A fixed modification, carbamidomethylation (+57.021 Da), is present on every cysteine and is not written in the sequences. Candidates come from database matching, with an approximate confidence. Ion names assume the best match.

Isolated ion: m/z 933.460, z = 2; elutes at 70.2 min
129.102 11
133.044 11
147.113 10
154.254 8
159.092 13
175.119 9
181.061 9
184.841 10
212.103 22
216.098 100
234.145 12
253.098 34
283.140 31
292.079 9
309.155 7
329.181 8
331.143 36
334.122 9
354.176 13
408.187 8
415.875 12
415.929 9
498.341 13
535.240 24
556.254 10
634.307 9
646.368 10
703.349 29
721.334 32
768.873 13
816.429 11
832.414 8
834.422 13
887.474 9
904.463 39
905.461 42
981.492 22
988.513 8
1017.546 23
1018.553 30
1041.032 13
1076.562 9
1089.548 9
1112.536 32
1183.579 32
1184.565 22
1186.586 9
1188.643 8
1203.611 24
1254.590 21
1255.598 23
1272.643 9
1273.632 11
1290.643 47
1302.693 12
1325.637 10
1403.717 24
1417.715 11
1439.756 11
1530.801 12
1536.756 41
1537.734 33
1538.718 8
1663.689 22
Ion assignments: 147.11 = y1, 234.15 = y2, 535.24 = y5, 634.31 = y6, 721.33 = y7, 834.42 = y8, 981.49 = y9, 1112.54 = y10, 1183.58 = y11, 1254.59 = y12, 1325.64 = y13, 1537.73 = y15, 216.10 = b2, 329.18 = b3, 129.10 = y1-H2O, 1255.60 = y12 13C
Putative peptide: SQLPDAAAMFLSVDADSK (confidence 90%)
Formula: C80H128N20O29S
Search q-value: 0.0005
Another precursor seems to contribute: AVCMLSNTTAIAEAWAR [z=2] - 175.12 = y1, 331.14 = b3, 703.35 = y6, 887.47 = y8, 1203.61 = y11, 1290.64 = y12

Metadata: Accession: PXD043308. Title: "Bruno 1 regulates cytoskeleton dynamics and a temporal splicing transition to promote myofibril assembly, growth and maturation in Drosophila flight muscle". The sample comes from Drosophila melanogaster. Recorded for this sample: material: flight muscle. Digestion enzyme: trypsin. Fragment spectra were generated by HCD and measured on Q Exactive HF.